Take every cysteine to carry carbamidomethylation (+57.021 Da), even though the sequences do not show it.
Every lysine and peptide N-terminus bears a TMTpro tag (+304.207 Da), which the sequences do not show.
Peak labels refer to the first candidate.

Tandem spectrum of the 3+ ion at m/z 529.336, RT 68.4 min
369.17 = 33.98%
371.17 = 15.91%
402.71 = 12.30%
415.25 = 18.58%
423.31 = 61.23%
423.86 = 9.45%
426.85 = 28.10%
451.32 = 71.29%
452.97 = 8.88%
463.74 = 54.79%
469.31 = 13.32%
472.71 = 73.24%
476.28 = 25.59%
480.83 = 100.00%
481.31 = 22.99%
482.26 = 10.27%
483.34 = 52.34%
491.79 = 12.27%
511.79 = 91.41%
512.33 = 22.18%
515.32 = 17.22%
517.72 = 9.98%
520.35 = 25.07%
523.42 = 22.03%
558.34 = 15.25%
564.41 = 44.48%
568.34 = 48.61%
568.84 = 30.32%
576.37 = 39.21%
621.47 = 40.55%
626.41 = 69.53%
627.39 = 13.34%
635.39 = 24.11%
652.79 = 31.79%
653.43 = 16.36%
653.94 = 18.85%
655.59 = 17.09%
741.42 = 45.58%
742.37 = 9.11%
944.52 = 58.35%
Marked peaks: 451.32 y1, 564.41 y2, 621.47 y3, 480.83 y6++, 626.41 b3, 426.85 b5++, 483.34 b6++, 511.79 b7++, 568.34 b8++, 523.42 precursor-H2O+++, 627.39 b3 13C
Interpretation: HALPEIGLK, 0.90
Elemental formula: C61[13C]14H126N14[15N]4O18
Matched intensity: 44%
Bonds covered: 5 of 8
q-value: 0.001
Source protein: Beta-glucosidase (KY5_2472c, A0A291Q6S7)
Protein's organism: Streptomyces formicae
Precursor neutral mass: 1584.986 Da
Stretches of unproven order: H1-L3, P4-E5

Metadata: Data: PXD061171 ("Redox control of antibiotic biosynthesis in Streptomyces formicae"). This sample is of Streptomyces formicae origin. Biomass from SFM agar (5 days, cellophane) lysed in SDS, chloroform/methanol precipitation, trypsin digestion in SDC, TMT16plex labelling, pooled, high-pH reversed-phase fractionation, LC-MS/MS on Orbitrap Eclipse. Protein digestion was performed with trypsin. Instrument used: Orbitrap Eclipse. Fragmentation used: CID. Fragment tolerance: 0.5 m/z.